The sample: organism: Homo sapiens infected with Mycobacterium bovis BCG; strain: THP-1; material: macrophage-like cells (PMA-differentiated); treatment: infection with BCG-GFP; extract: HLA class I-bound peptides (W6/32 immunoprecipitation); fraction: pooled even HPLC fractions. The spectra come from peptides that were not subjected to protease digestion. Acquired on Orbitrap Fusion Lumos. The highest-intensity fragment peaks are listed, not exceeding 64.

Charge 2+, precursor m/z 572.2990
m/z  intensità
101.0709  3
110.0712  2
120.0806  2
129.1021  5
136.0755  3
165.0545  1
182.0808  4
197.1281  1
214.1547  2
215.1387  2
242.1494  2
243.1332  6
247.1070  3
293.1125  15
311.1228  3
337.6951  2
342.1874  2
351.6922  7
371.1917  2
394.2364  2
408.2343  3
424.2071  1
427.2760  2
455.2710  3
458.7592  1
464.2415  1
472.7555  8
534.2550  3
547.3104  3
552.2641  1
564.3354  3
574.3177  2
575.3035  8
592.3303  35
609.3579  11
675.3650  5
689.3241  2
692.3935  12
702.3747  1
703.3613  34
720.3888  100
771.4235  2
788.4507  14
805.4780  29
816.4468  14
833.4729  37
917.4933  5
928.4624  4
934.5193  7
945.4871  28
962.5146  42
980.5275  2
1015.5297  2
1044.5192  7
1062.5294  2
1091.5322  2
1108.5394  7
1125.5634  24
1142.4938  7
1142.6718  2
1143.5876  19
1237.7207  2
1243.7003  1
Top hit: QGRIHQIEY, very high
Mods: none
Elemental formula: C50H78N16O15
Precursor mass error: +0.2 ppm
From protein: Proteasome subunit alpha type-1 (PSMA1, P25786)
Residues: 16-24
Measured neutral mass: 1142.583 Da
Matched peaks:
| m/z | ion |
|---|---|
| 182.0808 | y1 |
| 311.1228 | y2 |
| 424.2071 | y3 |
| 552.2641 | y4 |
| 689.3241 | y5 |
| 1015.5297 | y8 |
| 342.1874 | b3 |
| 455.2710 | b4 |
| 592.3303 | b5 |
| 720.3888 | b6 |
| 833.4729 | b7 |
| 962.5146 | b8 |
| 293.1125 | y2-H2O |
| 534.2550 | y4-H2O |
| 574.3177 | b5-H2O |
| 575.3035 | b5-NH3 |
| 702.3747 | b6-H2O |
| 703.3613 | b6-NH3 |
| 351.6922 | b6-H2O++ |
| 816.4468 | b7-NH3 |
| 408.2343 | b7-H2O++ |
| 945.4871 | b8-NH3 |
| 472.7555 | b8-H2O++ |
| 101.0709 | a1 |
| 427.2760 | a4 |
| 564.3354 | a5 |
| 692.3935 | a6 |
| 805.4780 | a7 |
| 934.5193 | a8 |
| 1143.5876 | parent |
| 214.1547 | internal QI-CO |
| 215.1387 | internal IE-CO |
| 242.1494 | internal QI |
| 243.1332 | internal IE |
| 371.1917 | internal QIE |
| 110.0712 | imm(H) |
| 136.0755 | imm(Y) |